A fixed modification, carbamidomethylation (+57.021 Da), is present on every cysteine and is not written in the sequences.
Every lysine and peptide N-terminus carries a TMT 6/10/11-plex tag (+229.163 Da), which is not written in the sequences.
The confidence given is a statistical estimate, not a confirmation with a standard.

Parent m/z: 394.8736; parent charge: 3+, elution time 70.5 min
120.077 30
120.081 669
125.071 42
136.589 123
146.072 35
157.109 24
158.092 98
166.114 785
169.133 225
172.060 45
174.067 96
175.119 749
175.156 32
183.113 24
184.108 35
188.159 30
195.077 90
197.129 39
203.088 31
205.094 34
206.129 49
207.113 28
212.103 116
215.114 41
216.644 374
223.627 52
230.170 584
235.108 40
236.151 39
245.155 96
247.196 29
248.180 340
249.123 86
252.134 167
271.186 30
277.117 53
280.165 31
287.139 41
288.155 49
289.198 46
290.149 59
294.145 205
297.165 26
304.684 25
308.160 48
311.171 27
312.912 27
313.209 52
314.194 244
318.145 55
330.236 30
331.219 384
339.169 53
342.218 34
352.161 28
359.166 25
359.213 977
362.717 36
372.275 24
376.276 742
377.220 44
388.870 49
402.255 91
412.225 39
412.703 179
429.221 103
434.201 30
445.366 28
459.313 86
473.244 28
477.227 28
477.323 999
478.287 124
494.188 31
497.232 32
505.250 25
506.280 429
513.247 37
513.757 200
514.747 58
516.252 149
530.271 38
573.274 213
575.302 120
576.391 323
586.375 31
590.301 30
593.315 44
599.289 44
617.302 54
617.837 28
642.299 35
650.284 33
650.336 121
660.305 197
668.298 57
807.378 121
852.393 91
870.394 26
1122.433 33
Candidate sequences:
1) EFSGSDRR (prob. 99%)
Formula: C46[13C]4H80N15[15N]O17
Monoisotopic mass: 1181.5992 Da
Error: -0.2 ppm
Intensity explained: 52%
Backbone bonds with an ion: 7 of 7
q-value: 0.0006
Protein match: SNW domain-containing protein 1 (SNW1, Q13573)
Location: 477-484
Protein's organism: Homo sapiens
Measured neutral mass: 1181.599 Da
Peak identities: 120.081 is immonium F; 157.109 is y1-H2O; 158.092 is y1-NH3; 166.114 is y2++; 175.119 is y1; 207.113 is internal FS-CO; 215.114 is y3-NH3++; 223.627 is y3++; 230.170 is whole tag; 235.108 is internal FS; 287.139 is y5-NH3++; 313.209 is y2-H2O; 314.194 is y2-NH3; 331.219 is y2; 339.169 is y6++; 359.166 is internal SDR; 359.213 is b1; 388.870 is precursor-H2O+++; 412.703 is y7++; 429.221 is y3-NH3; 478.287 is a2; 506.280 is b2; 516.252 is y4-NH3; 573.274 is y5-NH3; 575.302 is b3-H2O; 590.301 is y5; 593.315 is b3; 650.336 is b4; 660.305 is y6-NH3; 807.378 is y7-NH3; 852.393 is b6

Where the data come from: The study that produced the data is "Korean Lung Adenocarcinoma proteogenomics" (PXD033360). Derived from Homo sapiens. Recorded for this sample: material: lung tissue; clinical group: never-smoker lung adenocarcinoma without EGFR or ALK alteration; extract: tryptic peptides, high-pH reversed-phase fraction, global proteome; fraction: 23. Proteolysis: trypsin. Instrument used: Q Exactive. Fragmentation used: HCD.